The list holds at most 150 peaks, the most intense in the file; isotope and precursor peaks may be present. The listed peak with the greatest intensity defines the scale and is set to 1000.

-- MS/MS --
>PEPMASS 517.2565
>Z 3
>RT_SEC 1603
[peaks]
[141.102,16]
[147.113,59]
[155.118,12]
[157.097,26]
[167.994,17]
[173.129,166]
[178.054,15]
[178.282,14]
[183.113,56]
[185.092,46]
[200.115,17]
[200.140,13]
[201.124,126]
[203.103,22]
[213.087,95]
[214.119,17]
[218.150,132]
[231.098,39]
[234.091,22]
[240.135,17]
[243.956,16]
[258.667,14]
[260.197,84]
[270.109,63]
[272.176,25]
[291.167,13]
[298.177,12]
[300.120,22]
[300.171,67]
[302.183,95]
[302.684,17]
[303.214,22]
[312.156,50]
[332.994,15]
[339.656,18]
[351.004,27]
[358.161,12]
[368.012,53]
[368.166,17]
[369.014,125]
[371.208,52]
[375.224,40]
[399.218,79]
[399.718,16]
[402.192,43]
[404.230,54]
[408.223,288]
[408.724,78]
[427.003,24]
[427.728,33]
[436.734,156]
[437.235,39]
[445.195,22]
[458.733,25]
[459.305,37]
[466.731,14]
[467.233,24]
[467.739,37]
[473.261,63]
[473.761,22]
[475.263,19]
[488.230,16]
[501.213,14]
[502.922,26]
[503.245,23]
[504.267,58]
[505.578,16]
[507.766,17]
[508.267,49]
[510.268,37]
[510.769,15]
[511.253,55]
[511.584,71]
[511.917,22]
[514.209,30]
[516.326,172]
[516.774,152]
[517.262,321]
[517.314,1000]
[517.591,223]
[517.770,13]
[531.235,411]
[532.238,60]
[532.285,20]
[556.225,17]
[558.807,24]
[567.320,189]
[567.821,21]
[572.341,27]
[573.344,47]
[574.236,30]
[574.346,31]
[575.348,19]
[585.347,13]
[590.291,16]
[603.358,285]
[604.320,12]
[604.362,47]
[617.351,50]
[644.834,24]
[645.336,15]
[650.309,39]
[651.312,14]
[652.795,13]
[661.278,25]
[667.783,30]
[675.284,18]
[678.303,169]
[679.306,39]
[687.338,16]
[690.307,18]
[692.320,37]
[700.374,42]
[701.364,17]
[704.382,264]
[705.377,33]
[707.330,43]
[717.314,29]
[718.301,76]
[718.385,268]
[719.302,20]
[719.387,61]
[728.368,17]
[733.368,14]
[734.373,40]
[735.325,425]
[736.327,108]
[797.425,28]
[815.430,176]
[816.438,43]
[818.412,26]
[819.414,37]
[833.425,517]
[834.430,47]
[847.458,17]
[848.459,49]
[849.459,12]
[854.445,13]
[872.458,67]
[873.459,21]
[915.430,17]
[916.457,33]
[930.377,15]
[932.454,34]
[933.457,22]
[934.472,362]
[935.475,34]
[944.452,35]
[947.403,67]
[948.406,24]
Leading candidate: [Carbamyl]-RMAEFGPDSGGRVK
How sure: medium, 75%
Alternatives: something else, very low, 25%
Assignments:
  147.113 y(1)
  459.305 y(4)
  258.667 y(5)^2
  603.358 y(6)
  302.183 y(6)^2
  718.385 y(7)
  815.430 y(8)
  408.223 y(8)^2
  872.458 y(9)
  436.734 y(9)^2
  510.268 y(10)^2
  200.115 b(1)
  402.192 b(3)
  531.235 b(4)
  678.303 b(5)
  339.656 b(5)^2
  735.325 b(6)
  368.166 b(6)^2
  947.403 b(8)
  652.795 b(12)^2
  585.347 y(6)-18
  700.374 y(7)-18
  701.364 y(7)-17
  797.425 y(8)-18
  399.218 y(8)-18^2
  854.445 y(9)-18
  427.728 y(9)-18^2
  514.209 b(4)-17
  661.278 b(5)-17
  717.314 b(6)-18
  718.301 b(6)-17
  930.377 b(8)-17
  650.309 a(5)
  707.330 a(6)
  511.253 parent-18^3
  511.584 parent-17^3
  185.092 int PD-28
  213.087 int PD
  270.109 int GPD
  300.120 int PDS
  302.684 y(6)^2 isotope
  399.718 y(8)-18^2 isotope
  408.724 y(8)^2 isotope
  437.235 y(9)^2 isotope
  510.769 y(10)^2 isotope
  511.917 parent-17^3 isotope
  532.238 b(4) isotope
  604.362 y(6) isotope
  651.312 a(5) isotope
  679.306 b(5) isotope
  719.302 b(6)-17 isotope
  719.387 y(7) isotope
  736.327 b(6) isotope
  816.438 y(8) isotope
  873.459 y(9) isotope
  948.406 b(8) isotope

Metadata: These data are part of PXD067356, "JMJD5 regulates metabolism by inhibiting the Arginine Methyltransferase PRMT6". Organisms in this study: Homo sapiens and Mus musculus. PAC digest on HILIC beads (KingFisher) with trypsin; nanoLC on 25 cm Aurora C18 column, 70 min gradient; Orbitrap Fusion Lumos, DIA mode (45 windows). The sample: genotype: JMJD5 wild type. The protease here was trypsin. Tandem mass spectra were obtained on Orbitrap Fusion Lumos by means of HCD fragmentation.